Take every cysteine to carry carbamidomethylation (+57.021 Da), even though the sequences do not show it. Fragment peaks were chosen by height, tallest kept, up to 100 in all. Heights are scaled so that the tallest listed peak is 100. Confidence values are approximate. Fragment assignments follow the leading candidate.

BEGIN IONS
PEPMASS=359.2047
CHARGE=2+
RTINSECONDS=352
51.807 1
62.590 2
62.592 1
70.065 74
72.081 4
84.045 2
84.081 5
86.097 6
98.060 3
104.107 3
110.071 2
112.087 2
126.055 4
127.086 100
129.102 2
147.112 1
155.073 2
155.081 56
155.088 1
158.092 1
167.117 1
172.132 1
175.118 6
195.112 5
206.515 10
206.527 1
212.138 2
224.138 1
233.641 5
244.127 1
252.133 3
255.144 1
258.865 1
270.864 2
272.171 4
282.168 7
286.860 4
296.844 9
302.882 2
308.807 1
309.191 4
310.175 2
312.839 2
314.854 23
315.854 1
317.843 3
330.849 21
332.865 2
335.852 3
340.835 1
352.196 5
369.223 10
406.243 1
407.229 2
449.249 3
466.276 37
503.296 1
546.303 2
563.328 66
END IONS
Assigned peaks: 70.065 -> immonium P; 112.087 -> immonium R-NH3; 127.086 -> a2; 155.081 -> b2; 158.092 -> y1-NH3; 167.117 -> int PP-CO; 175.118 -> y1; 195.112 -> int PP; 224.138 -> a3; 233.641 -> y4^2+; 252.133 -> b3; 255.144 -> y2-NH3; 272.171 -> y2; 282.168 -> y5^2+; 352.196 -> y3-NH3; 369.223 -> y3; 449.249 -> y4-NH3; 466.276 -> y4; 546.303 -> y5-NH3; 563.328 -> y5
Ranked matches:
* GPPPPPR [0.99]
Elemental formula: C33H52N10O8 | Theoretical neutral mass: 716.3970 Da | Error: -2.9 ppm | Intensity explained: 74% | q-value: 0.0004 | Measured neutral mass: 716.395 Da | Residues whose order the peaks leave open: G1-P2

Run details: In terms of species, the sample is from Mus musculus. Heart lysates in RIPA buffer immunoprecipitated with anti-DBT, anti-MCCA or IgG on protein G beads; tryptic peptides analysed label-free by nanoLC C18 on Q Exactive HF, positive ESI, data-dependent acquisition. Sample conditions: treatment: anti-DBT antibody pull-down. The peptides result from digestion with trypsin. How were the ions fragmented? By HCD.